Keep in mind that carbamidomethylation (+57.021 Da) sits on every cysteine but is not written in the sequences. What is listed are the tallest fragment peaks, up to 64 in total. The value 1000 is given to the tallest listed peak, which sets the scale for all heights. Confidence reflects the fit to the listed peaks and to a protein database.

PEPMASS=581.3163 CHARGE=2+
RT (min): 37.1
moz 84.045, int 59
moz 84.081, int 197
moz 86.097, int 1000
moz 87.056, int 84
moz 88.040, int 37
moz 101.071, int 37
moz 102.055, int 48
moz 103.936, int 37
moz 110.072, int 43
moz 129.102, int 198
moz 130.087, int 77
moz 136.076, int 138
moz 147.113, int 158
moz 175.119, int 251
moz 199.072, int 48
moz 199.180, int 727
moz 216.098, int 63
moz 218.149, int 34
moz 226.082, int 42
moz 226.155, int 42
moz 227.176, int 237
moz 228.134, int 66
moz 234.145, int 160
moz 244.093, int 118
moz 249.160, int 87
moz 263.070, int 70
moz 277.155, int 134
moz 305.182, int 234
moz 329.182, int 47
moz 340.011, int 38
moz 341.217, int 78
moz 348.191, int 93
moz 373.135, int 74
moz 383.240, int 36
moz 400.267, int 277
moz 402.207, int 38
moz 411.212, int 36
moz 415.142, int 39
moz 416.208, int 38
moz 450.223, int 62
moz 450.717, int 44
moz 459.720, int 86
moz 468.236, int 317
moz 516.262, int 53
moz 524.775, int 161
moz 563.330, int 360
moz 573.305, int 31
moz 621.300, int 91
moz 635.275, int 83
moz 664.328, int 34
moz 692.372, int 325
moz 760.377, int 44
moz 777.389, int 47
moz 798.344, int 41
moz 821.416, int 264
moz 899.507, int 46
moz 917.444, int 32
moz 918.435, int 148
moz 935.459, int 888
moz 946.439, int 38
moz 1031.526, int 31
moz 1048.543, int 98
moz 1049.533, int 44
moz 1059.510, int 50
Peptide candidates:
1. LLNEEYPKR 0.99
Precursor mass error: -0.8 ppm; Cleavages seen: 7 of 8; Source protein: Thioredoxin family protein (PBR_1067, D8DUP7); Protein's organism: Segatella baroniae; Measured neutral mass: 1160.618 Da; Order not shown by the fragments: P7-K8
Matched peaks: 84.05 [imm. E-H2O], 84.08 [imm. K-NH3], 86.10 [imm. L/I], 87.06 [imm. N], 102.06 [imm. E], 136.08 [imm. Y], 175.12 [y1], 199.18 [a2], 216.10 [internal NE-CO], 226.08 [internal NE-H2O], 226.16 [internal PK], 227.18 [b2], 228.13 [internal LN], 244.09 [internal NE], 341.22 [b3], 373.14 [internal NEE], 383.24 [y3-NH3], 400.27 [y3], 402.21 [y6-H2O++], 411.21 [y6++], 459.72 [y7-NH3++], 468.24 [y7++], 516.26 [y8-NH3++], 524.78 [y8++], 563.33 [y4], 692.37 [y5], 821.42 [y6], 917.44 [y7-H2O], 918.44 [y7-NH3], 935.46 [y7], 1048.54 [y8]

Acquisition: The sample material stems from Segatella baroniae B14. Experimental condition: strain: B14; material: cells; medium: M2-B. For digestion, trypsin was used. Instrument and fragmentation method: Q Exactive HF, HCD.